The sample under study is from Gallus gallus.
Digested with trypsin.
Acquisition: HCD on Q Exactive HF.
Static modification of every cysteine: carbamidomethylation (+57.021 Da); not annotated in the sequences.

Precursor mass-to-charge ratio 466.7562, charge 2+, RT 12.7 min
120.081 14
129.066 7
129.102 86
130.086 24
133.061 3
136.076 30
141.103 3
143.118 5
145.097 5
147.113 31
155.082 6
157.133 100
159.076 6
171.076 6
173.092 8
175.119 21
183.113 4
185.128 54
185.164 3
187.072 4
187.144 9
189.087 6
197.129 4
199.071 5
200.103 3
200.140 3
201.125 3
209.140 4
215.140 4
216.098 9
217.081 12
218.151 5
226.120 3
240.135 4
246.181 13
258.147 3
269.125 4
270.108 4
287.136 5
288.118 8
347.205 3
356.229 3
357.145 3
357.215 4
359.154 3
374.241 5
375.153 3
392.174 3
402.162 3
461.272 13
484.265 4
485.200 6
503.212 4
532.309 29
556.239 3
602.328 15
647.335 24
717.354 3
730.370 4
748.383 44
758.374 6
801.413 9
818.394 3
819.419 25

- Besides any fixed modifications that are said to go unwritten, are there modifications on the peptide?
  None.

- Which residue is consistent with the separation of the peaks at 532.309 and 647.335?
  The distance between the peaks is 115.026, which fits the residue mass of aspartate (D), 115.027.

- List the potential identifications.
  1. LATDASQVK (0.99)

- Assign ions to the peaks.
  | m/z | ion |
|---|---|
| 147.113 | y1 |
| 246.181 | y2 |
| 374.241 | y3 |
| 461.272 | y4 |
| 532.309 | y5 |
| 647.335 | y6 |
| 748.383 | y7 |
| 819.419 | y8 |
| 185.128 | b2 |
| 129.102 | y1-H2O |
| 130.086 | y1-NH3 |
| 356.229 | y3-H2O |
| 357.215 | y3-NH3 |
| 258.147 | y5-NH3²⁺ |
| 730.370 | y7-H2O |
| 801.413 | y8-H2O |
| 157.133 | a2 |
| 145.097 | internal AT-CO |
| 155.082 | internal AT-H2O |
| 159.076 | internal AS |
| 173.092 | internal AT |
| 187.072 | internal DA |
| 189.087 | internal TD-CO |
| 199.071 | internal TD-H2O |
| 216.098 | internal SQ |
| 217.081 | internal TD |
| 269.125 | internal ASQ-H2O |
| 270.108 | internal ATD-H2O |
| 287.136 | internal ASQ |
| 288.118 | internal ATD |
| 359.154 | internal ATDA |
| 375.153 | internal TDAS |
| 402.162 | internal DASQ |